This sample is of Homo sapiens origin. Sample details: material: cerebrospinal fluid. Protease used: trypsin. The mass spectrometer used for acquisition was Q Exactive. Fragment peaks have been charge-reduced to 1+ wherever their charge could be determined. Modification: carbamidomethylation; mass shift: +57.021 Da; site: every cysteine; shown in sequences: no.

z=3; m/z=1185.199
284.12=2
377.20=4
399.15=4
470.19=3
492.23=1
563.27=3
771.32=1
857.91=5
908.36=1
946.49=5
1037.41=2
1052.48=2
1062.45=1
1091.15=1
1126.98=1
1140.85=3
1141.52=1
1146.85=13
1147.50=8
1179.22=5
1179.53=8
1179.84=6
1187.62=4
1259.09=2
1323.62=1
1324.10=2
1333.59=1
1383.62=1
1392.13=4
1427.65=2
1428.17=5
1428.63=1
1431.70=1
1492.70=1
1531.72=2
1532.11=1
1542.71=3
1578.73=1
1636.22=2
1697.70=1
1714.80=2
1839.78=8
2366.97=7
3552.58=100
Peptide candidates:
- DPADASE(me)AHESSSRGEAGAPGEEDIQGPTKADTEK (0.40)
Measured neutral mass: 3552.575 Da
Assignments: y3 at 377.20, y4 at 492.23, y5 at 563.27, y9 at 946.49, y11 at 1187.62, y13 at 1431.70, y16 at 1714.80, y16(2+) at 857.91, y25(2+) at 1259.09, y26(2+) at 1323.62, y27(2+) at 1392.13, y28(2+) at 1427.65, y30(2+) at 1542.71, y34(3+) at 1146.85, b3 at 284.12, b4 at 399.15, b5 at 470.19, b8 at 771.32, b9 at 908.36, b10 at 1037.41, b19 at 1839.78, b24 at 2366.97, y27-NH3(2+) at 1383.62, prec-H2O(3+) at 1179.22, prec-NH3(3+) at 1179.53